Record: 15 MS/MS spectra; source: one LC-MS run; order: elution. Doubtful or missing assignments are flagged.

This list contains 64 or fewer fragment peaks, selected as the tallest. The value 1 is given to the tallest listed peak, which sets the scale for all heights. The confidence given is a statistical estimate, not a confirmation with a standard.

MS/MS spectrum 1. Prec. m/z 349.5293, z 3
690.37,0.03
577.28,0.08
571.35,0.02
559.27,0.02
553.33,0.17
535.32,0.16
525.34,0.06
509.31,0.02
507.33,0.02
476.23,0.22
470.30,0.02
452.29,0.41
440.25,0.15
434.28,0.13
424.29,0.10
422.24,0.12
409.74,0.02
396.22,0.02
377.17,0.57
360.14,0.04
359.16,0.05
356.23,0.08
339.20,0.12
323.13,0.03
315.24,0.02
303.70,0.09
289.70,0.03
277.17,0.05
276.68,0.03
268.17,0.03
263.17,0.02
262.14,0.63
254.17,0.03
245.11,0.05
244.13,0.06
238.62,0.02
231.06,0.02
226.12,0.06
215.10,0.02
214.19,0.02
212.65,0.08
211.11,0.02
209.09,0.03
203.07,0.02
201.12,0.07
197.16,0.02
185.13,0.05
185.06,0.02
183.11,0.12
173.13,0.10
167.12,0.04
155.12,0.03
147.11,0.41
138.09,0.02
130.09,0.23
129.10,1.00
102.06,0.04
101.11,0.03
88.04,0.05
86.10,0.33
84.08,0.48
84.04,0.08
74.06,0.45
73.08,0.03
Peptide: EVKITVDDK
Chance of being right: 0.99
Other contenders: nothing close
Monoisotopic mass: 1045.5655 Da
Explained intensity: 77%
Backbone bonds with an ion: 7 of 8
Measured neutral mass: 1045.566 Da
Peptide ends: one end was not made by the enzyme
Peak labels: 74.06 y1++; 84.04 E-H2O immonium; 84.08 K-NH3 immonium; 86.10 L/I immonium; 88.04 D immonium; 101.11 K immonium; 102.06 a1; 129.10 y1-H2O; 130.09 y1-NH3; 147.11 y1; 201.12 a2; 203.07 DD-CO internal; 211.11 b2-H2O; 215.10 VD internal; 231.06 DD internal; 238.62 y4++; 244.13 y2-H2O; 245.11 y2-NH3; 262.14 y2; 277.17 b5-H2O++; 339.20 b3-H2O; 359.16 y3-H2O; 360.14 y3-NH3; 377.17 y3; 409.74 y7++; 452.29 b4-H2O; 470.30 b4; 476.23 y4; 553.33 b5-H2O; 559.27 y5-H2O; 571.35 b5; 577.28 y5; 690.37 y6

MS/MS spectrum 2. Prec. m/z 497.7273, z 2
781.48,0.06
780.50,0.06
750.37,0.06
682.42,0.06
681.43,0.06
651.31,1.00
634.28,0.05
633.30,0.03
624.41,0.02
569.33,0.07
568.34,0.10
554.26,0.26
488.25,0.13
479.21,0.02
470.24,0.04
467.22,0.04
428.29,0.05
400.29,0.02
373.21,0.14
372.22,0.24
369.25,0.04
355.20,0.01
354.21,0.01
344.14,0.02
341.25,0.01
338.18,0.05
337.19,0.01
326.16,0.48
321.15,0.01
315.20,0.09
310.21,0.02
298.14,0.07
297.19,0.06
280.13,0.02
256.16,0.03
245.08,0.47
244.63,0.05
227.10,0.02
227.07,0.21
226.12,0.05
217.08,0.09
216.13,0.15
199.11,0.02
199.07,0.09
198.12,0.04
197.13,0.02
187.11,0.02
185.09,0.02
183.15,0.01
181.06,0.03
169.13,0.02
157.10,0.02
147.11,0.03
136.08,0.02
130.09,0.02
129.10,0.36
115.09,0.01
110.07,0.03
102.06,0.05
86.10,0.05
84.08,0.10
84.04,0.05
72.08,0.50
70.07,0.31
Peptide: EDVPSERY
Chance of being right: 0.99
Other contenders: nothing close
Monoisotopic mass: 993.4403 Da
Explained intensity: 61%
Backbone bonds with an ion: 5 of 7
Measured neutral mass: 993.440 Da
Peptide ends: one end was not made by the enzyme
Peak labels: 70.07 P immonium; 72.08 V immonium; 84.04 E-H2O immonium; 102.06 a1; 136.08 Y immonium; 157.10 PS-CO internal; 169.13 VP-CO internal; 185.09 PS internal; 197.13 VP internal; 217.08 a2; 227.07 b2-H2O; 245.08 b2; 321.15 y2-NH3; 326.16 y5++; 338.18 y2; 344.14 b3; 467.22 y3; 470.24 PSER internal; 554.26 y4; 633.30 y5-H2O; 634.28 y5-NH3; 651.31 y5; 750.37 y6

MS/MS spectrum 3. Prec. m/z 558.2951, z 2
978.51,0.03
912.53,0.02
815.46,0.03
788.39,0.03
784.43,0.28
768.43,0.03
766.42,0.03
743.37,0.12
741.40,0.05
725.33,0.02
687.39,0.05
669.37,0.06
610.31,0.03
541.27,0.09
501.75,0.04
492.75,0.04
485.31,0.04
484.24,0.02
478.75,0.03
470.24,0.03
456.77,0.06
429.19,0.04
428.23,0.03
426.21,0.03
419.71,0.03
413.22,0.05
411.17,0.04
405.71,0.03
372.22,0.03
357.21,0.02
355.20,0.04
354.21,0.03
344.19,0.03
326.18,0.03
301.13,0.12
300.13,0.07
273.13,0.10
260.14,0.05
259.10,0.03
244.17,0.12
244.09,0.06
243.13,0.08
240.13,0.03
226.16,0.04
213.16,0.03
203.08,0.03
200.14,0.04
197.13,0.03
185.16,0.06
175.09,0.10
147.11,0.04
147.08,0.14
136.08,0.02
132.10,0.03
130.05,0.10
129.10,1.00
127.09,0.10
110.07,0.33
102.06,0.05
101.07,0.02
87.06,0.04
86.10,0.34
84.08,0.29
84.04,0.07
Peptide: HYQKALNEI
Chance of being right: 0.85
Other contenders: none of these (prob. 0.15)
Monoisotopic mass: 1114.5771 Da
Explained intensity: 36%
Backbone bonds with an ion: 6 of 8
Measured neutral mass: 1114.576 Da
Peptide ends: one end was not made by the enzyme
Peak labels: 84.04 E-H2O immonium; 84.08 K-NH3 immonium; 86.10 L/I immonium; 87.06 N immonium; 101.07 Q immonium; 102.06 E immonium; 110.07 H immonium; 132.10 y1; 136.08 Y immonium; 243.13 y2-H2O; 273.13 a2; 301.13 b2; 411.17 b3-H2O; 419.71 b7-NH3++; 428.23 b7++; 429.19 b3; 484.24 b8-NH3++; 492.75 b8++; 610.31 b5-H2O; 741.40 b6; 815.46 y7; 978.51 y8

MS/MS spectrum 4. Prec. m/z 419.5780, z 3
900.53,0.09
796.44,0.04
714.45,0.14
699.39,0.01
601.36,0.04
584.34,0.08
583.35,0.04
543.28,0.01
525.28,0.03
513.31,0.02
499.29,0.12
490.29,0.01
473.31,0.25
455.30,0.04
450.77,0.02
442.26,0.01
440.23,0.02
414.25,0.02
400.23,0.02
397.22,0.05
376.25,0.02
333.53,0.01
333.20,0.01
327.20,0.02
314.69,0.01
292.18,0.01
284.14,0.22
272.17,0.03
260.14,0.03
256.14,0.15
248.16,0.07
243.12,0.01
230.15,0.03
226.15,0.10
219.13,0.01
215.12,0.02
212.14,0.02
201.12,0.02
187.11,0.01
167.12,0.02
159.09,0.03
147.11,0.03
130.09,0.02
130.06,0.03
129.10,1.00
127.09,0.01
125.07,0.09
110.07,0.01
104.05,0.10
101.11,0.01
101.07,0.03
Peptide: MKPWIQPKTK
Chance of being right: 0.99
Other contenders: nothing close
Monoisotopic mass: 1255.7111 Da
Explained intensity: 73%
Backbone bonds with an ion: 8 of 9
From protein: Alpha-S2-casein (CSN1S2, P02663)
Measured neutral mass: 1255.712 Da
Peptide ends: one end was not made by the enzyme
Peak labels: 101.07 Q immonium; 101.11 K immonium; 104.05 M immonium; 129.10 y1-H2O; 130.09 y1-NH3; 147.11 y1; 159.09 W immonium; 230.15 y2-H2O; 243.12 b2-NH3; 248.16 y2; 260.14 b2; 327.20 PKT internal; 333.20 y8+++; 333.53 y8+++ isotope; 376.25 y3; 397.22 PWI internal; 442.26 y7-NH3++; 450.77 y7++; 455.30 y4-H2O; 473.31 y4; 490.29 y8-H2O++; 499.29 y8++; 525.28 PWIQ internal; 543.28 b4; 583.35 y5-H2O; 584.34 y5-NH3; 601.36 y5; 714.45 y6; 900.53 y7

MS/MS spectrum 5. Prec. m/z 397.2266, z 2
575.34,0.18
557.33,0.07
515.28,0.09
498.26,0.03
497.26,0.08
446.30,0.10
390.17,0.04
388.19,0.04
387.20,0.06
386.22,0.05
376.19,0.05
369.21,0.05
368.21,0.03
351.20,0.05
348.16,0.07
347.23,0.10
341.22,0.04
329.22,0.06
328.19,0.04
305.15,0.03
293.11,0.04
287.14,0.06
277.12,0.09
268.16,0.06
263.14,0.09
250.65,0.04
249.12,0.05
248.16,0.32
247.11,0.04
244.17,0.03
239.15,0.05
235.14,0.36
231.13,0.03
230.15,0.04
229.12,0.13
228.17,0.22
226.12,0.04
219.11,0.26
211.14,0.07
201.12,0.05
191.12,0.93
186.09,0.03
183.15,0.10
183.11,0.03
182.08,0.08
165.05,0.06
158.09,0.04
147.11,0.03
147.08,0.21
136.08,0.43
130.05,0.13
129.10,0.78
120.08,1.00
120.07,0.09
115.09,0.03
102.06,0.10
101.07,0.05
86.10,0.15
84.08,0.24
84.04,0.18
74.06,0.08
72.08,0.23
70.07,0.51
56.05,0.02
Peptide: AFEVVKT
Chance of being right: 0.98
Other contenders: nothing close
Monoisotopic mass: 792.4382 Da
Explained intensity: 53%
Backbone bonds with an ion: 5 of 6
From protein: Glycosylation-dependent cell adhesion molecule 1 (GLYCAM1, P80195)
Measured neutral mass: 792.439 Da
Peptide ends: one end was not made by the enzyme
Peak labels: 72.08 V immonium; 74.06 T immonium; 84.04 E-H2O immonium; 84.08 K-NH3 immonium; 102.06 y1-H2O; 120.07 y1; 120.08 F immonium; 191.12 a2; 201.12 EV-CO internal; 219.11 b2; 228.17 VK internal; 229.12 EV internal; 230.15 y2-H2O; 231.13 y2-NH3; 248.16 y2; 249.12 FE-CO internal; 277.12 FE internal; 328.19 EVV internal; 329.22 y3-H2O; 347.23 y3; 348.16 b3; 376.19 FEV internal; 446.30 y4; 557.33 y5-H2O; 575.34 y5

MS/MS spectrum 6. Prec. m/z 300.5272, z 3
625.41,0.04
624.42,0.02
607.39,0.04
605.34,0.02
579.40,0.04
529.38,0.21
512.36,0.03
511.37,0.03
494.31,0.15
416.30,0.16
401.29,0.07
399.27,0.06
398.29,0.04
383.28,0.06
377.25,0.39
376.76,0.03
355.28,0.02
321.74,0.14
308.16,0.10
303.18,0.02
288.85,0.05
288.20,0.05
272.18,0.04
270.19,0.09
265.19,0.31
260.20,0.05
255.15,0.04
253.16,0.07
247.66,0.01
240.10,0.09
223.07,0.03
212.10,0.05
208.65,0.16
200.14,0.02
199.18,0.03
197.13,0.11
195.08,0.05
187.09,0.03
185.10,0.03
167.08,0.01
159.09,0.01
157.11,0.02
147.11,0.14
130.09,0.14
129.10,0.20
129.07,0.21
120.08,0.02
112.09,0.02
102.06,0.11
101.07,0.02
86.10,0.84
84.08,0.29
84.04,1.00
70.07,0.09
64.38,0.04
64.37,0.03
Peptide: EQLLRLK
Chance of being right: 0.99
Other contenders: nothing close
Monoisotopic mass: 898.5600 Da
Explained intensity: 75%
Backbone bonds with an ion: 5 of 6
Measured neutral mass: 898.560 Da
Peptide ends: one end was not made by the enzyme
Peak labels: 84.04 E-H2O immonium; 84.08 K-NH3 immonium; 86.10 L/I immonium; 101.07 Q immonium; 102.06 a1; 112.09 R-NH3 immonium; 129.10 y1-H2O; 130.09 y1-NH3; 147.11 y1; 208.65 y3++; 240.10 b2-H2O; 260.20 y2; 265.19 y4++; 270.19 LR internal; 321.74 y5++; 377.25 y6-NH3++; 383.28 LLR internal; 398.29 y3-H2O; 399.27 y3-NH3; 416.30 y3; 511.37 y4-H2O; 512.36 y4-NH3; 529.38 y4

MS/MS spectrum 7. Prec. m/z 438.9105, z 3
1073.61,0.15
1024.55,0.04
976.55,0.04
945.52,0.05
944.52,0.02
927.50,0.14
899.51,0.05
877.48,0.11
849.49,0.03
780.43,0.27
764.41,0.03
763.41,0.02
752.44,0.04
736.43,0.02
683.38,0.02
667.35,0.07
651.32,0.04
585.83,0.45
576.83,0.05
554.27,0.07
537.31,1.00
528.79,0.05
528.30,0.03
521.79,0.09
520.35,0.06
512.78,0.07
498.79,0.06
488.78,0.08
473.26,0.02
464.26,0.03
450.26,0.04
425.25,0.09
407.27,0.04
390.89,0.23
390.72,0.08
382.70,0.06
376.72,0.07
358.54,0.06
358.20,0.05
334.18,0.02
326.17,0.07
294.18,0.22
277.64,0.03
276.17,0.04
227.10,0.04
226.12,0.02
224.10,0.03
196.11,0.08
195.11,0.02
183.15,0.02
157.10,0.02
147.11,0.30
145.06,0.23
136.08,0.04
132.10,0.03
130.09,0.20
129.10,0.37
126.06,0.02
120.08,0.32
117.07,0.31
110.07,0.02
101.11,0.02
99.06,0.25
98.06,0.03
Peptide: GSPPGQRDLLFK
Chance of being right: 0.99
Other contenders: nothing close
Monoisotopic mass: 1313.7092 Da
Explained intensity: 67%
Backbone bonds with an ion: 7 of 11
Measured neutral mass: 1313.710 Da
Peptide ends: one end was not made by the enzyme
Peak labels: 101.11 K immonium; 117.07 a2; 120.08 F immonium; 129.10 y1-H2O; 130.09 y1-NH3; 145.06 b2; 147.11 y1; 195.11 PP internal; 224.10 b3-H2O; 276.17 y2-H2O; 294.18 y2; 358.54 y9+++; 390.89 y10+++; 407.27 y3; 488.78 y8++; 520.35 y4; 528.30 y9-H2O++; 528.79 y9-NH3++; 537.31 y9++; 554.27 PGQRD internal; 576.83 y10-H2O++; 585.83 y10++; 651.32 PPGQRD internal; 667.35 PGQRDL internal; 976.55 y8; 1073.61 y9

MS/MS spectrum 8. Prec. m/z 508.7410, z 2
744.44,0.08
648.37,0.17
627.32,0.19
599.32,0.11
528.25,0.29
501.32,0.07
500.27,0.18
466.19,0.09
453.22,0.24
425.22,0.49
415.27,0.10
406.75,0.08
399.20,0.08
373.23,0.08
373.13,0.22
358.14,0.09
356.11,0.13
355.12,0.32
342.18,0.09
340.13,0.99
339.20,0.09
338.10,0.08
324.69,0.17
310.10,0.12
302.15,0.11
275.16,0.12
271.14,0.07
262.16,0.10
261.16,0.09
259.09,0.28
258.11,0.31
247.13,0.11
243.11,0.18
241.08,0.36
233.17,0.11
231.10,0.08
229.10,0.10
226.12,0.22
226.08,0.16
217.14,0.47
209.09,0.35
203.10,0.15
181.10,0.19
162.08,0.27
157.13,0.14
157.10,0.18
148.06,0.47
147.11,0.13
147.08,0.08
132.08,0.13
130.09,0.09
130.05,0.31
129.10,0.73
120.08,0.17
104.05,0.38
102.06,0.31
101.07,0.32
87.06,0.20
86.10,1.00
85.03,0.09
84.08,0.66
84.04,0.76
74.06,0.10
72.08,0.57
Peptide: EPMIGVNQE
Chance of being right: 0.98
Other contenders: nothing close
Monoisotopic mass: 1015.4644 Da
Explained intensity: 51%
Backbone bonds with an ion: 4 of 8
From protein: Alpha-S1-casein (CSN1S1, P02662)
Measured neutral mass: 1015.467 Da
Peptide ends: one end was not made by the enzyme
Peak labels: 72.08 V immonium; 84.04 E-H2O immonium; 86.10 L/I immonium; 87.06 N immonium; 101.07 Q immonium; 102.06 a1; 104.05 M immonium; 130.05 y1-H2O; 148.06 y1; 209.09 b2-H2O; 258.11 y2-H2O; 259.09 y2-NH3; 271.14 GVN internal; 302.15 MIG internal; 340.13 b3-H2O; 342.18 PMI internal; 358.14 b3; 373.13 y3-NH3; 399.20 GVNQ internal; 453.22 b4-H2O; 528.25 b5; 599.32 a6; 627.32 b6

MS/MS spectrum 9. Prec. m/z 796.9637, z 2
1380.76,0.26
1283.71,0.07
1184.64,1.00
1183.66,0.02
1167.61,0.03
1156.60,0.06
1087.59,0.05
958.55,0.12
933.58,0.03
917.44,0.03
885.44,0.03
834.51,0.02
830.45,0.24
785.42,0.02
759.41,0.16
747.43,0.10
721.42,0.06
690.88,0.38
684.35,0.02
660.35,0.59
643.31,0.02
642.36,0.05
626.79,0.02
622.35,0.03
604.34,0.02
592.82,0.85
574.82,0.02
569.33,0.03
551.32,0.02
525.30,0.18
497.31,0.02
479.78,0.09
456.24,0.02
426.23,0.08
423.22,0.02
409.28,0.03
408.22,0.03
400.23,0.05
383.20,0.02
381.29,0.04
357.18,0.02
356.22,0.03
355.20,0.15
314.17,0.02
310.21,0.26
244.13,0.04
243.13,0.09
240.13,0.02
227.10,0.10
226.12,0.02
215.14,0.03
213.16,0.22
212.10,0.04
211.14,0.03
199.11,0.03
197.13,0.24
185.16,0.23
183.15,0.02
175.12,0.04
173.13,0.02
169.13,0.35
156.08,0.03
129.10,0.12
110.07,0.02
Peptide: VLPVPQ[Deamidated]KAVPYPQR
Chance of being right: 0.99
Other contenders: nothing close
Monoisotopic mass: 1591.9086 Da
Explained intensity: 88%
Backbone bonds with an ion: 11 of 13
Measured neutral mass: 1591.913 Da
Peak labels: 169.13 PV-CO internal; 175.12 y1; 183.15 LP-CO internal; 185.16 a2; 197.13 PV internal; 199.11 PQ[Deamidated]-CO internal; 211.14 LP internal; 213.16 b2; 226.12 PQ internal; 227.10 PQ[Deamidated] internal; 310.21 b3; 355.20 PQ[Deamidated]K internal; 381.29 a4; 383.20 y3-NH3; 400.23 y3; 409.28 b4; 423.22 PVPQ[Deamidated] internal; 426.23 PQ[Deamidated]KA internal; 479.78 y8++; 525.30 PQ[Deamidated]KAV internal; 551.32 PVPQ[Deamidated]K internal; 592.82 y10++; 622.35 PVPQ[Deamidated]KA internal; 642.36 y11++; 643.31 y5-NH3; 660.35 y5; 690.88 y12++; 747.43 y13++; 759.41 y6; 830.45 y7; 834.51 b8; 933.58 b9; 958.55 y8; 1087.59 y9; 1167.61 y10-NH3; 1184.64 y10; 1283.71 y11; 1380.76 y12

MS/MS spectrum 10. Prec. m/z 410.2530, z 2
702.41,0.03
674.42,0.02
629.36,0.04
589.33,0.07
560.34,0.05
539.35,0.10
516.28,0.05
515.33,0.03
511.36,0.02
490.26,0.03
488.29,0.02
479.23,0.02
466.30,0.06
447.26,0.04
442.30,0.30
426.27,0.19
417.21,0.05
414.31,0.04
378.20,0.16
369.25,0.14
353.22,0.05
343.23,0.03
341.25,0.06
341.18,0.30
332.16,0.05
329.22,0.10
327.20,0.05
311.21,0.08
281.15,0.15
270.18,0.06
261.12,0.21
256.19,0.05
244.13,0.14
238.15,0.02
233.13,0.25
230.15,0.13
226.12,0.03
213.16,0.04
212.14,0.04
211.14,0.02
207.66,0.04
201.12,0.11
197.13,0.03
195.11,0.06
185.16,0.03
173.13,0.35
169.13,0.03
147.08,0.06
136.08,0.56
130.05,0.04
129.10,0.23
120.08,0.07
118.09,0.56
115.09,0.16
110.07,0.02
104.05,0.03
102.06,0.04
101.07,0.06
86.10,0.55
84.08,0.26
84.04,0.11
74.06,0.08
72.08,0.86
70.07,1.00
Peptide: TKVIPYV
Chance of being right: 0.95
Other contenders: nothing close
Monoisotopic mass: 818.4902 Da
Explained intensity: 65%
Backbone bonds with an ion: 5 of 6
From protein: Alpha-S2-casein (CSN1S2, P02663)
Measured neutral mass: 818.491 Da
Peptide ends: one end was not made by the enzyme
Peak labels: 70.07 P immonium; 72.08 V immonium; 74.06 a1; 84.08 K-NH3 immonium; 86.10 L/I immonium; 118.09 y1; 136.08 Y immonium; 185.16 VI-CO internal; 211.14 IP internal; 212.14 b2-H2O; 213.16 VI internal; 230.15 b2; 233.13 PY-CO internal; 261.12 PY internal; 270.18 b5++; 281.15 y2; 311.21 b3-H2O; 329.22 b3; 378.20 y3; 414.31 a4; 442.30 b4; 511.36 a5; 539.35 b5; 674.42 a6; 702.41 b6

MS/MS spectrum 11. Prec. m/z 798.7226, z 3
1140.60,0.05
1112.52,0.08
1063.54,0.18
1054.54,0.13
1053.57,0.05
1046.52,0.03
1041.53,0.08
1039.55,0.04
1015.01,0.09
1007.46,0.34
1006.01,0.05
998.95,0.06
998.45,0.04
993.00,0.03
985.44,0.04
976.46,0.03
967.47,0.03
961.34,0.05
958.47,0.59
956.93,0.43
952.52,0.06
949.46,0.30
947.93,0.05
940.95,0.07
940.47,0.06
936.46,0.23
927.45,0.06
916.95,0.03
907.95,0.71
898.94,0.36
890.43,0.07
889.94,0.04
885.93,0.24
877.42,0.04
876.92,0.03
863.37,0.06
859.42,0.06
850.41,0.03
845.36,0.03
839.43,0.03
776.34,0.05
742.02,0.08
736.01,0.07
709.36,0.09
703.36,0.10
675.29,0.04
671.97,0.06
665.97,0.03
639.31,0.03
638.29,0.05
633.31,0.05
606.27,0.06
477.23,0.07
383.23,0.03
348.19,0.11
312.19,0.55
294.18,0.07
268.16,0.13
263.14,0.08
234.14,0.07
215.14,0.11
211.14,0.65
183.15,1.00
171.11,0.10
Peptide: AVPITPTLNREQLSTS[Phospho]EENSK
Chance of being right: 0.70
Other contenders: AVPITPTLNREQLS[Phospho]TSEENSK (prob. 0.20); AVPITPTLNREQLST[Phospho]SEENSK (prob. 0.05)
These differ only in where the modification sits.
From protein: Alpha-S2-casein (CSN1S2, P02663)
Measured neutral mass: 2393.146 Da
Peak labels, taking the likeliest candidate: 171.11 b2; 183.15 PI-CO internal; 211.14 PI internal; 215.14 IT internal; 234.14 y2; 268.16 b3; 294.18 PIT-H2O internal; 312.19 PIT internal; 348.19 y3; 477.23 y4; 606.27 y5; 675.29 y6-H3PO4; 742.02 y19+++; 776.34 y7-H3PO4; 859.42 y15-H3PO4++; 863.37 y8-H3PO4; 885.93 b16-H2O++; 907.95 y16-H3PO4++; 947.93 y16-H2O++; 956.93 y16++; 958.47 y17-H3PO4++; 961.34 y8; 976.46 y9-H3PO4; 998.45 y17-H2O++; 998.95 y17-NH3++; 1007.46 y17++; 1015.01 y18-H3PO4++; 1063.54 y19-H3PO4++; 1112.52 y19++

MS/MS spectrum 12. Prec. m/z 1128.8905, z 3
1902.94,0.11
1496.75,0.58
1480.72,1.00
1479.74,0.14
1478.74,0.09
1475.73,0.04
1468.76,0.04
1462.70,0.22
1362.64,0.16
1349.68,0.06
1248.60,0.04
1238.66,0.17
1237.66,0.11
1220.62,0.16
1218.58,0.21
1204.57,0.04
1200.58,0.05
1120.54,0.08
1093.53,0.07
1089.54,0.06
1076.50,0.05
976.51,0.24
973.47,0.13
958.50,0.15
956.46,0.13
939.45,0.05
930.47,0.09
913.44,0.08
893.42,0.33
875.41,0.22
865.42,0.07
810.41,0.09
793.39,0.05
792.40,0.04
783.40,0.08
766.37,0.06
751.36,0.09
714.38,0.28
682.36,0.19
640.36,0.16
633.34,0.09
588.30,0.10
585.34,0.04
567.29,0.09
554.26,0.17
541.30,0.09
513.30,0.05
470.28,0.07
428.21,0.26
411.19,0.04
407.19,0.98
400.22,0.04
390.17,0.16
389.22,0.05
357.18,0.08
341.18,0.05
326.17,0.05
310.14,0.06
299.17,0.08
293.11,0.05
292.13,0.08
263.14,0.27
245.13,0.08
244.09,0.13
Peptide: ALNEINQFYQKFPQY[Phospho]LQYLYQGPIVLN
Chance of being right: 0.40
Other contenders: ALNEINQFYQKFPQYLQY[Phospho]LYQGPIVLN (prob. 0.25); ALNEINQFYQKFPQYLQYLY[Phospho]QGPIVLN (prob. 0.20)
These differ only in where the modification sits.
Measured neutral mass: 3383.650 Da
Peak labels, taking the likeliest candidate: 299.17 b3; 400.22 a4; 411.19 b4-NH3; 428.21 b4; 513.30 a5; 541.30 b5; 766.37 b7-NH3; 783.40 b7; 913.44 b8-NH3; 930.47 b8; 1076.50 b9-NH3; 1093.53 b9; 1204.57 b10-NH3; 1349.68 b11; 1468.76 a12; 1478.74 b12-H2O; 1479.74 b12-NH3; 1496.75 b12

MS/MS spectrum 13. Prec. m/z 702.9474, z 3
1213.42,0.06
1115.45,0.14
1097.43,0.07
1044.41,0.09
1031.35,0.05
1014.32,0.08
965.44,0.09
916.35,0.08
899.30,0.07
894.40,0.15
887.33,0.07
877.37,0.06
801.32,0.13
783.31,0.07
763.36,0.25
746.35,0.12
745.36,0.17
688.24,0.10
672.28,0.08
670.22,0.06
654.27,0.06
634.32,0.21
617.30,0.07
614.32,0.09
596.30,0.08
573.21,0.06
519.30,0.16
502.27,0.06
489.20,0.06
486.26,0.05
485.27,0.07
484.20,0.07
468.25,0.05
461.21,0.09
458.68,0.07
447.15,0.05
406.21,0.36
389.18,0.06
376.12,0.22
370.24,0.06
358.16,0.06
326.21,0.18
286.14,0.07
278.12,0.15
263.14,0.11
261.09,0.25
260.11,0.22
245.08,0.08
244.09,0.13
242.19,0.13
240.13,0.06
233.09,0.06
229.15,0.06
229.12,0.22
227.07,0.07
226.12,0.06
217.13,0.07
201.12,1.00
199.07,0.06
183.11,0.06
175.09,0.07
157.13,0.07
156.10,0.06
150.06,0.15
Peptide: DIGS[Phospho]ESTEDQAMEDIKQM
Chance of being right: 0.45
Other contenders: DIGSES[Phospho]TEDQAMEDIKQM (prob. 0.45); DIGSEST[Phospho]EDQAMEDIKQM (prob. 0.05)
These differ only in where the modification sits.
From protein: Alpha-S1-casein (CSN1S1, P02662)
Measured neutral mass: 2105.820 Da
Peak labels, taking the likeliest candidate: 150.06 y1; 201.12 a2; 227.07 ED-H2O internal; 229.12 b2; 242.19 IK internal; 244.09 DQ internal; 245.08 ED internal; 260.11 y2-H2O; 261.09 y2-NH3; 278.12 y2; 286.14 b3; 358.16 EDI internal; 370.24 IKQ internal; 376.12 MED internal; 389.18 y3-NH3; 406.21 y3; 447.15 AMED internal; 484.20 b5-H3PO4; 485.27 DIKQ internal; 489.20 MEDI internal; 502.27 y4-NH3; 519.30 y4; 617.30 y5-NH3; 634.32 y5; 672.28 b7-H3PO4; 745.36 y6-H2O; 763.36 y6; 801.32 b8-H3PO4; 877.37 y7-NH3; 894.40 y7; 899.30 b8; 916.35 b9-H3PO4; 965.44 y8; 1014.32 b9; 1044.41 b10-H3PO4; 1115.45 b11-H3PO4; 1213.42 b11

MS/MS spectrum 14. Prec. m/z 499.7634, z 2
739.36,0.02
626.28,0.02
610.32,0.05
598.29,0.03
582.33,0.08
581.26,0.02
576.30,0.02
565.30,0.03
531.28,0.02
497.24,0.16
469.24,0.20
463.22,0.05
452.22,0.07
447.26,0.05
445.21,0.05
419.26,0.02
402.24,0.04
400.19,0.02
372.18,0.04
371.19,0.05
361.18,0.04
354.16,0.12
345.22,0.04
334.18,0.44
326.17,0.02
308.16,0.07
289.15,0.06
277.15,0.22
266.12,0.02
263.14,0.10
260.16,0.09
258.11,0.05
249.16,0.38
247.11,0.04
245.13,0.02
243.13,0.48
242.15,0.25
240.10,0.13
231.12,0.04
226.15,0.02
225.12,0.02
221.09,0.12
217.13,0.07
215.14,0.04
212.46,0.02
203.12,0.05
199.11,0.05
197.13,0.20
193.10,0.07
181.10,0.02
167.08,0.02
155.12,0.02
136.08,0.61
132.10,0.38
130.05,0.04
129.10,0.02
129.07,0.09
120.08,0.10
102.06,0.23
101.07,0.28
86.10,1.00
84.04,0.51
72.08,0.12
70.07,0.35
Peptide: YLGYLEQL
Chance of being right: 0.99
Other contenders: nothing close
Monoisotopic mass: 997.5120 Da
Explained intensity: 73%
Backbone bonds with an ion: 6 of 7
Measured neutral mass: 997.512 Da
Peptide ends: one end was not made by the enzyme
Peak labels: 84.04 E-H2O immonium; 86.10 L/I immonium; 101.07 Q immonium; 102.06 E immonium; 132.10 y1; 136.08 Y immonium; 193.10 GY-CO internal; 221.09 GY internal; 240.10 EQ-H2O internal; 242.15 y2-H2O; 243.13 y2-NH3; 249.16 a2; 258.11 EQ internal; 260.16 y2; 277.15 b2; 334.18 b3; 371.19 y3-H2O; 372.18 y3-NH3; 447.26 LGYL internal; 463.22 GYLE internal; 469.24 a4; 497.24 b4; 582.33 a5; 610.32 b5; 739.36 b6

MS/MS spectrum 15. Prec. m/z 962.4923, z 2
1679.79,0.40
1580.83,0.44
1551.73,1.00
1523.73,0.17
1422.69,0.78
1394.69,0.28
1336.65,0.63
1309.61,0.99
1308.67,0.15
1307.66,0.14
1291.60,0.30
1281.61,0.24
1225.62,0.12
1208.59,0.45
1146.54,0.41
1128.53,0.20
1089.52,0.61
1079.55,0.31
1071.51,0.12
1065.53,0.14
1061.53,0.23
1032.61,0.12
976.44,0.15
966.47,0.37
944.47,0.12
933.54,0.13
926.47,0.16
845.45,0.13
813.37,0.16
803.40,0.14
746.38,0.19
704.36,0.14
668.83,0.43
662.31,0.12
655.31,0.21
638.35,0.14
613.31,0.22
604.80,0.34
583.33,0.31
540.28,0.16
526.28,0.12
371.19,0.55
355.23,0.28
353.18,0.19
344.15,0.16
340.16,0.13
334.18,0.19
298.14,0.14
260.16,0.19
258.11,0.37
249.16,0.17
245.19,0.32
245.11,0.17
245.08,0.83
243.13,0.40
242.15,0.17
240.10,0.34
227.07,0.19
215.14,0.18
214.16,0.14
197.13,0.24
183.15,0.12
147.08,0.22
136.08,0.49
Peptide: EDVPSERYLGYLEQLL
Chance of being right: 0.99
Other contenders: nothing close
Monoisotopic mass: 1922.9626 Da
Explained intensity: 66%
Backbone bonds with an ion: 10 of 15
Measured neutral mass: 1922.970 Da
Peptide ends: one end was not made by the enzyme
Peak labels: 136.08 Y immonium; 197.13 VP internal; 214.16 QL-CO internal; 215.14 LE-CO internal; 227.07 b2-H2O; 240.10 EQ-H2O internal; 242.15 QL internal; 243.13 LE internal; 245.08 b2; 245.19 y2; 258.11 EQ internal; 334.18 YLG internal; 344.15 b3; 353.18 LEQ-H2O internal; 355.23 y3-H2O; 371.19 LEQ internal; 655.31 b11++; 746.38 PSERYL internal; 813.37 b7; 976.44 b8; 1061.53 a9; 1071.51 b9-H2O; 1089.52 b9; 1128.53 b10-H2O; 1146.54 b10; 1281.61 a11; 1291.60 b11-H2O; 1309.61 b11; 1394.69 a12; 1422.69 b12; 1523.73 a13; 1551.73 b13; 1580.83 y13; 1679.79 b14

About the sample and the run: Species in the dataset: Bos taurus and Ovis aries. Recorded for this sample: material: cheese; extract: water extract, Folch upper phase, C18 SPE peptides. Enzymatic digestion was performed using trypsin. Spectra were acquired on Q Exactive.